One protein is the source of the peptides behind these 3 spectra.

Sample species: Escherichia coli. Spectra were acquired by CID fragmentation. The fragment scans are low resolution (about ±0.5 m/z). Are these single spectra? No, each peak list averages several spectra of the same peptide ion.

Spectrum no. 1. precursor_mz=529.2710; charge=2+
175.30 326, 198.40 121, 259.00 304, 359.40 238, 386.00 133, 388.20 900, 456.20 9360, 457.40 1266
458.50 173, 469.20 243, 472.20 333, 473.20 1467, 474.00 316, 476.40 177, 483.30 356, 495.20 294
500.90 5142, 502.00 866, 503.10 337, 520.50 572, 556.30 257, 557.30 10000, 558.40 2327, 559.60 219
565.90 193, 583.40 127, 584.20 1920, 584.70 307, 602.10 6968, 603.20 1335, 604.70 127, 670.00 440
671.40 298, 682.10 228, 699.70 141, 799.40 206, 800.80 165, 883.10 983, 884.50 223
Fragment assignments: 259.00 b2 | 359.40 y3 | 388.20 b3 | 456.20 y4 | 457.40 y4+i | 473.20 a4 | 483.30 b4-18 | 500.90 b4 | 502.00 b4+i | 557.30 y5 | 558.40 y5+i | 584.20 b5-18 | 602.10 b5 | 603.20 b5+i | 682.10 b6-17 | 799.40 y7 | 883.10 b8
Candidate sequences:
1. Q(-17.03)M(+15.99)EITPAIR, probability 99%

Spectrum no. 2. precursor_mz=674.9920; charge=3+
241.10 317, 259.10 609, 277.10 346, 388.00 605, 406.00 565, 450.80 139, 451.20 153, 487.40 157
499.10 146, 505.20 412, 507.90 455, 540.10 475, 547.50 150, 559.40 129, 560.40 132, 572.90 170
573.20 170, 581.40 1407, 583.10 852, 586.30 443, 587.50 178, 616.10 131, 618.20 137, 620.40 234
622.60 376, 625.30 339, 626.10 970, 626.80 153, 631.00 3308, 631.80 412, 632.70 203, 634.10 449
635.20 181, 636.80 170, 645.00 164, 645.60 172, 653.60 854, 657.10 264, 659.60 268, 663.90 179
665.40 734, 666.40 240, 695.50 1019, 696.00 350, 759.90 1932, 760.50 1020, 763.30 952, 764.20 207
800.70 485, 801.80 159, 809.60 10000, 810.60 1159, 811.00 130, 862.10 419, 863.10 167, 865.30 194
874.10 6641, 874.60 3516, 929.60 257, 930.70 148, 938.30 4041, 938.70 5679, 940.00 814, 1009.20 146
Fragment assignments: 259.10 y2-18 | 277.10 y2 | 406.00 y3 | 505.20 y4 | 507.90 b10^2 | 581.40 b11^2 | 583.10 b16^3 | 586.30 b6 | 626.10 b17^3 | 631.00 b12^2 | 634.10 y5 | 635.20 y5+i | 695.50 b13^2 | 759.90 b14^2 or y13-18^2 | 763.30 y6 | 764.20 y6+i | 809.60 b15^2 | 862.10 y7 | 863.10 y7+i | 874.10 b16^2 | 938.70 b17^2
Candidate sequences:
1. RAATSVKDANFVEEVEEE, probability 99%

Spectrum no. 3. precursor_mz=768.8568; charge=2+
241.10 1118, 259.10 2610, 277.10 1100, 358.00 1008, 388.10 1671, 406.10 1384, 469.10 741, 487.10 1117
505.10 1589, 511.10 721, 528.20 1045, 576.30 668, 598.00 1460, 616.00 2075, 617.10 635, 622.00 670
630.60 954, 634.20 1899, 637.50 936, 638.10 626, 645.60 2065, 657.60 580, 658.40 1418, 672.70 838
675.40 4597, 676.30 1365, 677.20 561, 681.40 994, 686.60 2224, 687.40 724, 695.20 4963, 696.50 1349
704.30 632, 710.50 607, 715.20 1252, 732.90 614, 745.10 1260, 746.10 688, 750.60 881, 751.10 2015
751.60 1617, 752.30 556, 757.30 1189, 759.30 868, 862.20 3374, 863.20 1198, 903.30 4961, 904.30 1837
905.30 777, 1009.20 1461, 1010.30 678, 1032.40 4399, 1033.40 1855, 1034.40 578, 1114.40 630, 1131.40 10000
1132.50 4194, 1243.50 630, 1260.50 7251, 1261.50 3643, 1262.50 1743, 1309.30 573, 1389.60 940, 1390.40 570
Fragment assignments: 259.10 y2-18 | 277.10 y2 | 388.10 y3-18 or b7^2 | 406.10 y3 | 487.10 y4-18 | 505.10 y4 | 511.10 b5-17 | 528.20 b5 | 634.20 y5 | 675.40 b6 | 676.30 b6+i | 695.20 b12^2 | 745.10 y6-18 | 746.10 y6-18+i | 757.30 b7-17 | 862.20 y7 | 863.20 y7+i | 903.30 b8 | 904.30 b8+i | 1009.20 y8 | 1010.30 y8+i | 1032.40 b9 | 1033.40 b9+i | 1114.40 b10-17 | 1131.40 b10 | 1132.50 b10+i | 1243.50 b11-17 | 1260.50 b11 | 1261.50 b11+i | 1309.30 y11 | 1389.60 b12 | 1390.40 b12+i
Candidate sequences:
1. VKDANFVEEVEEE, probability 99%

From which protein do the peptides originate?
Ribosome-associated inhibitor A (raiA, P0AD49).

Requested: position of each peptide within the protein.
QMEITPAIR (9-17), RAATSVKDANFVEEVEEE (96-113), VKDANFVEEVEEE (101-113).

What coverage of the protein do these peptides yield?
The sequence coverage is 27 of 113 residues, equal to 24%.